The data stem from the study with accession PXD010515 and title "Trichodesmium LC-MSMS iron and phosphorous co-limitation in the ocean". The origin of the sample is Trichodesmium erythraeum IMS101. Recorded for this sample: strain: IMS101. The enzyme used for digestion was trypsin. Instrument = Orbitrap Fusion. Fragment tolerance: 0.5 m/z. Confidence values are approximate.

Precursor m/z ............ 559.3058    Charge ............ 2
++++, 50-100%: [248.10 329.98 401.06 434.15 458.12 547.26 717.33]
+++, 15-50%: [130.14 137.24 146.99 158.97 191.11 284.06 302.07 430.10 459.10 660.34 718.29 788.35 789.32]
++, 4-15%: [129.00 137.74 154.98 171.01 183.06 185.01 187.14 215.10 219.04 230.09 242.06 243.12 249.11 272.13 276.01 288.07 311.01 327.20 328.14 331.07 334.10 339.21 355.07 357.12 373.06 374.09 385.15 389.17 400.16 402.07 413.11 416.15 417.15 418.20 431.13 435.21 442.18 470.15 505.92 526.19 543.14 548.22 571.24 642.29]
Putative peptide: [-17.0265]-QAFAGLLWTK, 99%
Modified residues: cyclisation to pyroglutamate on the N-terminus
Share of listed intensity explained: 72%
Bonds covered: 8 of 9
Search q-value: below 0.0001
Species: Trichodesmium erythraeum
Measured neutral mass: 1116.597 Da
Assigned peaks: 146.99 (y1), 248.10 (y2), 434.15 (y3), 547.26 (y4), 660.34 (y5), 717.33 (y6), 788.35 (y7), 183.06 (b2), 329.98 (b3), 401.06 (b4), 458.12 (b5), 571.24 (b6), 129.00 (y1-H2O), 230.09 (y2-H2O), 416.15 (y3-H2O), 642.29 (y5-H2O), 154.98 (a2), 302.07 (a3), 373.06 (a4), 430.10 (a5), 158.97 (imm. W), 402.07 (b4 isotope), 435.21 (y3 isotope), 459.10 (b5 isotope), 548.22 (y4 isotope), 718.29 (y6 isotope), 789.32 (y7 isotope)